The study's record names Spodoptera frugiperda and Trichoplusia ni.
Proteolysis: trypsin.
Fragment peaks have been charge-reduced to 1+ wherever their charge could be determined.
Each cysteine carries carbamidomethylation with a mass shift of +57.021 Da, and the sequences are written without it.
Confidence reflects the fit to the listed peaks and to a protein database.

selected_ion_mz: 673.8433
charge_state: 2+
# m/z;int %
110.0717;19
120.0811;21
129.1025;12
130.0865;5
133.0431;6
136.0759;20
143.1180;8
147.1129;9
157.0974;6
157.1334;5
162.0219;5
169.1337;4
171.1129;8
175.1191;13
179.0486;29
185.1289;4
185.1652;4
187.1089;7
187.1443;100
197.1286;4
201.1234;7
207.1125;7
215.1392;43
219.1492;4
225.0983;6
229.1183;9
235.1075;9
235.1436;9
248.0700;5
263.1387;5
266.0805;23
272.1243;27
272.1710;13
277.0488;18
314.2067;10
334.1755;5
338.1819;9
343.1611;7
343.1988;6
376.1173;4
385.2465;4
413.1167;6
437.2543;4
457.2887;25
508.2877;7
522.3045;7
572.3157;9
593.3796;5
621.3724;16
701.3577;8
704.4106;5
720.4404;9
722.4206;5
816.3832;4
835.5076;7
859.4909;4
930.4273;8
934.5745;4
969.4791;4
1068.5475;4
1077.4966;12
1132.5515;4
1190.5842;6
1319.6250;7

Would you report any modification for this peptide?
Yes, this peptide has oxidation on M10.

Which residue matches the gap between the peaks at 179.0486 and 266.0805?
The gap is 87.0319, which matches serine (S), residue mass 87.0320.

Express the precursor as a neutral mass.
A neutral mass of 1345.672 Da follows from (m/z − 1.00728) × 2.

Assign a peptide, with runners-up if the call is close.
TIVALSHLVM(ox)SC (prob. 99%)

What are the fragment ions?
179.0486: y1, 266.0805: y2, 413.1167: y3, 1132.5515: y10, 215.1392: b2, 314.2067: b3, 385.2465: b4, 722.4206: b7, 835.5076: b8, 934.5745: b9, 248.0700: y2-H2O, 969.4791: y9-CH4SO, 1068.5475: y10-CH4SO, 197.1286: b2-H2O, 704.4106: b7-H2O, 187.1443: a2, 338.1819: int LSH, 437.2543: int SHLV, 110.0717: immonium H, 133.0431: immonium C(cam)

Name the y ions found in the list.
y1, y2, y3 and y10.

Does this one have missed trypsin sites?
Missed sites: 0.

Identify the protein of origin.
Cullin-associated NEDD8-dissociated protein 1 (LOC118274220, A0A2H1WDM1, Spodoptera frugiperda), residues 193 to 204 (other genes whose proteins hold it: 1).

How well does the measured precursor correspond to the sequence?
m/z calculated: 673.8440. Resulting error: -1.0 ppm.